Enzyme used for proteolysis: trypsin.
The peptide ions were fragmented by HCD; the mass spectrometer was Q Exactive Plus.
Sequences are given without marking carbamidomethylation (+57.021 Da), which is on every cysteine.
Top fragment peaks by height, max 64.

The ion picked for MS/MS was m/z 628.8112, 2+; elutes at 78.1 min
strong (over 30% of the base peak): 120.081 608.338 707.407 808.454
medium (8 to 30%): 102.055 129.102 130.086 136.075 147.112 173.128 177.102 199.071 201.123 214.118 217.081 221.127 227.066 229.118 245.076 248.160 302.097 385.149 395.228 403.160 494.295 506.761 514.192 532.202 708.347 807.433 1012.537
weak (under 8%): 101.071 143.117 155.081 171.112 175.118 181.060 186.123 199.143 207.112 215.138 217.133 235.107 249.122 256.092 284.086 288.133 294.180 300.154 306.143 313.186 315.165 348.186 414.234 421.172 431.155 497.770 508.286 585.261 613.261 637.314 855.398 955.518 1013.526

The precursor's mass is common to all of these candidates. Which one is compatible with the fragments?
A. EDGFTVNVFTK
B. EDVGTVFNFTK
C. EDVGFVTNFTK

Select A (EDGFTVNVFTK).

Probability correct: 99%
Assigned peaks:
- a1, 102.055
- immonium F, 120.081
- y1-H2O, 129.102
- y1-NH3, 130.086
- y1, 147.112
- internal TV-CO, 173.128
- internal VN-CO, 186.123
- internal TV, 201.123
- internal VN, 214.118
- a2, 217.081
- internal FT-CO, 221.127
- b2-H2O, 227.066
- b2, 245.076
- y2, 248.160
- internal FT, 249.122
- b3-H2O, 284.086
- internal GFT-H2O, 288.133
- b3, 302.097
- internal GFT, 306.143
- internal VNV, 313.186
- internal TVN, 315.165
- y3, 395.228
- internal TVNV, 414.234
- internal DGFT, 421.172
- b4-H2O, 431.155
- y4, 494.295
- y9-H2O++, 497.770
- b5-H2O, 532.202
- y5, 608.338
- y6, 707.407
- y7, 808.454
- y8, 955.518
- y9, 1012.537